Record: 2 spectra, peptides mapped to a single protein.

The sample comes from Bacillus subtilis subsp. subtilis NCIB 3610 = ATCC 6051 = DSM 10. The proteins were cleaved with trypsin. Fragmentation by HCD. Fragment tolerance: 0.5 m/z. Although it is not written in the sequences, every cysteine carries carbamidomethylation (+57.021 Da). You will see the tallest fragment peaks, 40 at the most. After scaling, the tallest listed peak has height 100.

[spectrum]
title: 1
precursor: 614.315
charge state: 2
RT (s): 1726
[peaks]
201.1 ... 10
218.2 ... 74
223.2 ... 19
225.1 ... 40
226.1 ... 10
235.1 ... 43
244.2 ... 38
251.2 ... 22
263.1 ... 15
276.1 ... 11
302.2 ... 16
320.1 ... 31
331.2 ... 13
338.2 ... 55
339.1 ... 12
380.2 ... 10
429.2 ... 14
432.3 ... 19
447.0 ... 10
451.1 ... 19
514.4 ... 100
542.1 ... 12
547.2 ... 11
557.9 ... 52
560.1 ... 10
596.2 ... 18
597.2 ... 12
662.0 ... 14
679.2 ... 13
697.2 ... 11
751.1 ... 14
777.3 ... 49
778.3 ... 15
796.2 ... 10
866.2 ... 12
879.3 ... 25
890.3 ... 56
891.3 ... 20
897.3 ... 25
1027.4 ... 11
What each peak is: 218.2 = y2, 331.2 = y3, 432.3 = y4, 547.2 = y5, 777.3 = y7, 890.3 = y8, 1027.4 = y9, 514.4 = y9²⁺, 557.9 = y10²⁺, 201.1 = b2, 338.2 = b3, 451.1 = b4, 796.2 = b7, 897.3 = b8, 320.1 = b3-H2O, 879.3 = b8-H2O, 891.3 = y8 M+1
Proposed sequence: ISHLDDDTIAK
Confidence: 99%
Lower-ranked matches: none in contention

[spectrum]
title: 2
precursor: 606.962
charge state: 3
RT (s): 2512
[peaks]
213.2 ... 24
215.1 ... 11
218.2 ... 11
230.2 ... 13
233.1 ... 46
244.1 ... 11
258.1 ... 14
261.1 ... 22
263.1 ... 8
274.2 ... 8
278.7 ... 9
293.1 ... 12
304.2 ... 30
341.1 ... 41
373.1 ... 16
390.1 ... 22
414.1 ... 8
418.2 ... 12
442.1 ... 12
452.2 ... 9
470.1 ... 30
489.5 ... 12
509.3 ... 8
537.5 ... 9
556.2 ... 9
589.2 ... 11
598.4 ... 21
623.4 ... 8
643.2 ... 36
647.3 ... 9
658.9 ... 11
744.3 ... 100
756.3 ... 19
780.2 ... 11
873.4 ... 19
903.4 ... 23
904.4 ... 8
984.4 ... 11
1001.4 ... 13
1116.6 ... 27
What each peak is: 304.2 = y2, 556.2 = y4, 643.2 = y5, 756.3 = y6, 903.4 = y7, 452.2 = y7²⁺, 537.5 = y9²⁺, 658.9 = y12²⁺, 780.2 = y14²⁺, 261.1 = b2, 390.1 = b3, 233.1 = a2, 623.4 = y11²⁺ or b12-H2O²⁺, 904.4 = y7 M+1
Proposed sequence: PYELAGDGLFISHDER
Confidence: 99%
Lower-ranked matches: none in contention

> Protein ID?
Alkanesulfonate monooxygenase (ssuD, P40402).

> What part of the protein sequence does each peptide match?
PYELAGDGLFISHDER (111-126), ISHLDDDTIAK (245-255).

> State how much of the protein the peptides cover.
The covered part amounts to 27 of 376 residues (7%).